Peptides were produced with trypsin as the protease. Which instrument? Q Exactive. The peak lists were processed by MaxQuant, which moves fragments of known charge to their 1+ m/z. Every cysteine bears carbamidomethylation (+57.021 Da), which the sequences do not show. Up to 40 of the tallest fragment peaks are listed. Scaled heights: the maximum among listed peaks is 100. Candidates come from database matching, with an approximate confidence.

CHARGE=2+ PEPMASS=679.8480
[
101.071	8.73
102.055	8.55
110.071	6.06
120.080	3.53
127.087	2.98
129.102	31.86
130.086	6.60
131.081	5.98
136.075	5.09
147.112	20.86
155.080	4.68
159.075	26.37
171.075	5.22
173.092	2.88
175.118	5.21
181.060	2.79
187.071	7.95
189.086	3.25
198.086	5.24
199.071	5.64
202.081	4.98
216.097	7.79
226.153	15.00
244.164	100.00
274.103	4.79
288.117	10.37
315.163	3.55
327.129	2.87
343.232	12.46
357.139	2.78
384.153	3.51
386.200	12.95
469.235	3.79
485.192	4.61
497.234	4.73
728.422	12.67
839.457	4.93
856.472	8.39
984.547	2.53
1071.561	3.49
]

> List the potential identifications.
TGESQQGSQIVPK
Assignment confidence: 99%
Competing matches: nothing close

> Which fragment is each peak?
244.164 = y2; 129.102 = y1-H2O; 159.075 = b2; 147.112 = y1; 226.153 = y2-H2O; 386.200 = GSQI internal; 728.422 = y7; 343.232 = y3; 288.117 = b3; 101.071 = Q immonium; 102.055 = E immonium; 187.071 = GE internal; 216.097 = SQ internal; 130.086 = y1-NH3; 131.081 = a2; 198.086 = SQ-H2O internal; 839.457 = y8-NH3; 274.103 = GES internal; 485.192 = b5-H2O; 357.139 = b4-H2O; 984.547 = y9

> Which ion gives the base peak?
What appears at m/z 244.164 is y2, namely the last 2 residues (PK), charge 1+.

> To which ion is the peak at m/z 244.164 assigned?
Ion: y2. m/z: 244.164. Corresponds to the last 2 residues (PK), charge 1+.

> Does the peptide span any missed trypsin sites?
None were missed.

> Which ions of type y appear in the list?
y1, y2, y3, y7 and y9.